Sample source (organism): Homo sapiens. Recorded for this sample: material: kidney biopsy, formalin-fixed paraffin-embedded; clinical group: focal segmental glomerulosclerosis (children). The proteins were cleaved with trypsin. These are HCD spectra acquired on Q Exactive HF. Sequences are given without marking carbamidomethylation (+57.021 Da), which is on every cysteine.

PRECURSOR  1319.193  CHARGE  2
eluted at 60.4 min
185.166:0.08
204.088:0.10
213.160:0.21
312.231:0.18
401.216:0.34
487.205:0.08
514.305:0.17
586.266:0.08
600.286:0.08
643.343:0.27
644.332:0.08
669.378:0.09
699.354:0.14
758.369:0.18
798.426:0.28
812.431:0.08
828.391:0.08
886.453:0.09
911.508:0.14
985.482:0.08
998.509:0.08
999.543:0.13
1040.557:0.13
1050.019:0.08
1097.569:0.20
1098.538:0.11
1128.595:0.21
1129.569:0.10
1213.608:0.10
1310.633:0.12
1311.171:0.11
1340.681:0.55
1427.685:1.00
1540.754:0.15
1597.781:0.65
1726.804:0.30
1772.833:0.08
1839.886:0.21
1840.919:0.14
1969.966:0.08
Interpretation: LVVLDEELEGISPDELKDELPER (confidence 0.99)
PTMs: none
Chemical formula: C115H189N27O43
Intensity explained: 68%
Bonds covered: 16 of 22
Protein's organism: Homo sapiens
Stretches of unproven order: L1-V2, L4-E6, P13-D14, P21-R23
Marked peaks: {"1427.685": "y12", "1597.781": "y14", "1340.681": "y11", "401.216": "y3", "798.426": "b7", "643.343": "y5", "1128.595": "y9", "213.160": "b2", "1097.569": "b10", "758.369": "y6", "312.231": "b3", "514.305": "y4", "911.508": "b8", "1040.557": "b9", "999.543": "y8", "886.453": "y7", "669.378": "b6", "185.166": "a2", "487.205": "internal-LDEE"}